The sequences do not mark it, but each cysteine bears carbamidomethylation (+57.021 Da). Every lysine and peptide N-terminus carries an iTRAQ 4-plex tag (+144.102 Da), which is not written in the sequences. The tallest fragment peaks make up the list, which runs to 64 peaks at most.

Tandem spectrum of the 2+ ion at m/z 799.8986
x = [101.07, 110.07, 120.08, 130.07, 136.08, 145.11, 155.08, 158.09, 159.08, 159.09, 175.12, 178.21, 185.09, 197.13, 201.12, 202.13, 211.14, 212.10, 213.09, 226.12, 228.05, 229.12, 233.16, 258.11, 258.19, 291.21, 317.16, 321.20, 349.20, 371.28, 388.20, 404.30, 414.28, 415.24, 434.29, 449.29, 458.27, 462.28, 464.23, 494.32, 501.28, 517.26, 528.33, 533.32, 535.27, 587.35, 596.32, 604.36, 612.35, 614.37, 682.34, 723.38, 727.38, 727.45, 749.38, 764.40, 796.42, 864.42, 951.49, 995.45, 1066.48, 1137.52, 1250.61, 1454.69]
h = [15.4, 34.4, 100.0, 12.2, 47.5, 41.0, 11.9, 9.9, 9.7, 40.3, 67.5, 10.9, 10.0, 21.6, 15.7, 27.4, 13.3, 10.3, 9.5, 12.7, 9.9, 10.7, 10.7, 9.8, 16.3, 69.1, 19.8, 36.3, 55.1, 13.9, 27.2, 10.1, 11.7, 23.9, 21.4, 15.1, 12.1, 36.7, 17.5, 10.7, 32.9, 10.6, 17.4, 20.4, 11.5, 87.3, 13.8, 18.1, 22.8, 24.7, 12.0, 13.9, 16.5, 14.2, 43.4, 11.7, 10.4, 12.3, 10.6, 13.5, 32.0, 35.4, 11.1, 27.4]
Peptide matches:
  GFLAAMDSAWMVR [firm]
Mods: only the fixed ones | Chemical formula: C69[13C]3H111N18[15N]O18S2 | Monoisotopic mass: 1597.7867 Da | Matched intensity: 42% | Source protein: [F-actin]-monooxygenase MICAL3 (Mical3, Q8CJ19) | Location: 414-426 | Order not fixed by the main ion series: M6-D7, S8-V12
Assignments:
120.08 → F immonium
145.11 → whole tag
158.09 → y1-NH3
159.08 → internal-SA
159.09 → W immonium
175.12 → y1
202.13 → b1
321.20 → a2
349.20 → b2
434.29 → a3
462.28 → b3
533.32 → b4
604.36 → b5
749.38 → y6
995.45 → y8
1066.48 → y9
1137.52 → y10
1250.61 → y11

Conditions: Species of origin: Mus musculus. Recorded for this sample: material: sperm; itraq mix: Cmtm4 knockout and wild type. Proteolysis: trypsin. MS instrument: Q Exactive.